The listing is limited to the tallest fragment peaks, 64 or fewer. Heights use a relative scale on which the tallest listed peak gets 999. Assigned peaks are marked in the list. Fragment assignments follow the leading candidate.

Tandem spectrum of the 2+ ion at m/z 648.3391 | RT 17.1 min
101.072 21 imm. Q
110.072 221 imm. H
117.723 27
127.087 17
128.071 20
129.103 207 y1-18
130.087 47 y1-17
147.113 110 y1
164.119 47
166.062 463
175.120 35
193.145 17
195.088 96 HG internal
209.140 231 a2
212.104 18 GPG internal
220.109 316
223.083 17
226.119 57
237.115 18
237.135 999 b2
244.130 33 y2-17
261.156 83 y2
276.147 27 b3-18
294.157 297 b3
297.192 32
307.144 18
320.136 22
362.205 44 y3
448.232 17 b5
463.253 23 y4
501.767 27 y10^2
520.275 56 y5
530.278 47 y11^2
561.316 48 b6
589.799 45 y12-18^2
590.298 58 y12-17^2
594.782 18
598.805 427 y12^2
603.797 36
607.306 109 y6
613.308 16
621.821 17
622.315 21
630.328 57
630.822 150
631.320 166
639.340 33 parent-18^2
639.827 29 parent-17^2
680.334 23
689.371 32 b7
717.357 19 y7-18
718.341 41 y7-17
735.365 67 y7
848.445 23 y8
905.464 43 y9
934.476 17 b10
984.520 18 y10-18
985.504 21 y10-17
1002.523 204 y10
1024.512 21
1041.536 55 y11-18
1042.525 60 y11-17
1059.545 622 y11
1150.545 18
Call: VHGPGIQSGTTNK - 99%
Mods: none | Chemical formula: C54H90N18O19 | Monoisotopic mass: 1294.6630 Da | Precursor error: +0.5 ppm | Explained intensity: 73% | Backbone bonds with an ion: 12 of 12 | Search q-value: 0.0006 | Species: Homo sapiens

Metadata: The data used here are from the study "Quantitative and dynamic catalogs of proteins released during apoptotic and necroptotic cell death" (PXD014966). Sample origin: Homo sapiens. The study maps proteins released by human myeloid cells undergoing TNF-induced apoptosis or necroptosis using label-free proteomics in time-course experiments. These runs are total proteomes of cells treated with vehicle, a caspase inhibitor, or TNF plus a SMAC mimetic for 1 to 7 hours. Digested with trypsin. Fragmentation mode: HCD.